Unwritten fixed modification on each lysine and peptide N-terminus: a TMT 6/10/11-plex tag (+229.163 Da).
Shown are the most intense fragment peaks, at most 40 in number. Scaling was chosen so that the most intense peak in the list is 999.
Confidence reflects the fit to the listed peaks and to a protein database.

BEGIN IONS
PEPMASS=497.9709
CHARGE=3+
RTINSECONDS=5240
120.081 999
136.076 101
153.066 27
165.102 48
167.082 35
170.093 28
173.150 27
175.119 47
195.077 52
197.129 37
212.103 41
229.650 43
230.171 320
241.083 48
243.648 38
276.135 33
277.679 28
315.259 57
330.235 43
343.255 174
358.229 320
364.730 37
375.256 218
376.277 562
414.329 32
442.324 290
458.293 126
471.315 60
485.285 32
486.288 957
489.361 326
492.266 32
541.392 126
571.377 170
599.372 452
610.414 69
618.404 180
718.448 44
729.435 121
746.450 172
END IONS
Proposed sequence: QQLFQELK (confidence 99%)
Chemical formula: C63[13C]8H116N14[15N]2O18
Calculated monoisotopic mass: 1490.8863 Da
Precursor mass error: +3.1 ppm
Share of listed intensity explained: 74%
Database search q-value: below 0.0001
Protein's organism: Homo sapiens
Precursor neutral mass: 1490.891 Da
Residues whose order the peaks leave open: F4-Q5
Matched peaks:
- 376.277: y1
- 489.361: y2
- 618.404: y3
- 358.229: b1
- 486.288: b2
- 599.372: b3
- 729.435: y4-NH3
- 364.730: y4-H2O^2+
- 330.235: a1
- 458.293: a2
- 571.377: a3
- 746.450: prec^2+
- 276.135: int FQ
- 120.081: immonium F
- 230.171: tag ion

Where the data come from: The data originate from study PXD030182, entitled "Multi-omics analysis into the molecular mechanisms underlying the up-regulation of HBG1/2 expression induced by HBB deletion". Species: Homo sapiens. Proteolysis: trypsin. These are HCD spectra acquired on LTQ Orbitrap.